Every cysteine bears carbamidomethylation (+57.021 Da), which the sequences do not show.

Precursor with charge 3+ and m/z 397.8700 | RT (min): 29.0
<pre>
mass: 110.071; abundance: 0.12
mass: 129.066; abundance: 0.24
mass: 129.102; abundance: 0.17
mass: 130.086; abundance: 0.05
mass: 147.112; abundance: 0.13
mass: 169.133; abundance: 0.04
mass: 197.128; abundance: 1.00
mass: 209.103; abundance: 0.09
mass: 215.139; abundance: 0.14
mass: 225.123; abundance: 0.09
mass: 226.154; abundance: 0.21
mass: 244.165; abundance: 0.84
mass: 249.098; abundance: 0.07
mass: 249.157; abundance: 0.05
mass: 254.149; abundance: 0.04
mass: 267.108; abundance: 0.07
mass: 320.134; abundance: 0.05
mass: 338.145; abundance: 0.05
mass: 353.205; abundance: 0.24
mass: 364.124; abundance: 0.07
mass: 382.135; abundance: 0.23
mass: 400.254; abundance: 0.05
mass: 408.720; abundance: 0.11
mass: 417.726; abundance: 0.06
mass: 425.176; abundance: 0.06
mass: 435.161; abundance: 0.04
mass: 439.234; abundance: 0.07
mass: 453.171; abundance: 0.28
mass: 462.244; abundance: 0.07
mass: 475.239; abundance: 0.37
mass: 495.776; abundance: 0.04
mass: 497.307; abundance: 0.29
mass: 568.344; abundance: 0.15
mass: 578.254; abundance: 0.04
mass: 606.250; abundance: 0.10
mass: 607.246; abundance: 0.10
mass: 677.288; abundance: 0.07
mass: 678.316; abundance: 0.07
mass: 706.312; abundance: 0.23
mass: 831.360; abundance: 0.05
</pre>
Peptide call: EIDEHAPGVPK 99%
PTMs: none | Precursor mass error: -4.2 ppm | Bond coverage: 8 of 10 | Protein: Ras-related protein Rab-40B (RAB40B, Q12829) | Precursor neutral mass: 1190.588 Da | Stretches of unproven order: E1-I2, G8-V9
Annotation:
147.112: y1
244.165: y2
400.254: y4
497.307: y5
249.157: y5++
568.344: y6
353.205: y7++
417.726: y8++
475.239: y9++
129.102: y1-H2O
130.086: y1-NH3
226.154: y2-H2O
408.720: y8-H2O++
225.123: b2-H2O
606.250: b5-H2O
677.288: b6-H2O
831.360: b8-H2O
215.139: a2
169.133: internal-VP-CO
197.128: internal-VP
209.103: internal-HA
249.098: internal-EH-H2O
254.149: internal-PGV
267.108: internal-EH
320.134: internal-EHA-H2O
338.145: internal-EHA
364.124: internal-DEH-H2O
382.135: internal-DEH
453.171: internal-DEHA
110.071: immonium H

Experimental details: Species sampled: Homo sapiens. Proteolytic enzyme: trypsin. Precursors were fragmented using HCD.